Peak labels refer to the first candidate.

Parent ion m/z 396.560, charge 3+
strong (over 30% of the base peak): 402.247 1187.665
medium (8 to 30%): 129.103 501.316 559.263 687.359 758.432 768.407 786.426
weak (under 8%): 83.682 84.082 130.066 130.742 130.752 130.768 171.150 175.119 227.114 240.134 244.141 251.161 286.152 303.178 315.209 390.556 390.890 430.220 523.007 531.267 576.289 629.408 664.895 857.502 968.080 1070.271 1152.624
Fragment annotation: [(175.119, "y1"), (303.178, "y2"), (402.247, "y3"), (501.316, "y4"), (251.161, "y4++"), (629.408, "y5"), (315.209, "y5++"), (244.141, "b2"), (430.220, "b3"), (559.263, "b4"), (687.359, "b5"), (786.426, "b6"), (286.152, "y2-NH3"), (227.114, "b2-NH3"), (531.267, "a4"), (758.432, "a6"), (390.556, "precursor-H2O+++"), (1187.665, "precursor"), (84.082, "imm. K-NH3")]
Plausible peptides: {"SRWEKVVQR": "99%"}
Chemical formula: C52H86N18O14
Share of listed intensity explained: 81%
Bonds covered: 7 of 8
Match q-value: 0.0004
Observed mass: 1186.658 Da
Order not shown by the fragments: S1-R2

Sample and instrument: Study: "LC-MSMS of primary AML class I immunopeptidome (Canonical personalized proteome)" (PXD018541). Origin (species): Homo sapiens. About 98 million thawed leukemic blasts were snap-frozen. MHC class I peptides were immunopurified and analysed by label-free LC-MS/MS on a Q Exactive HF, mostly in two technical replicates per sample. The analysis was done without digesting the sample with a protease. Spectrometer: Q Exactive HF.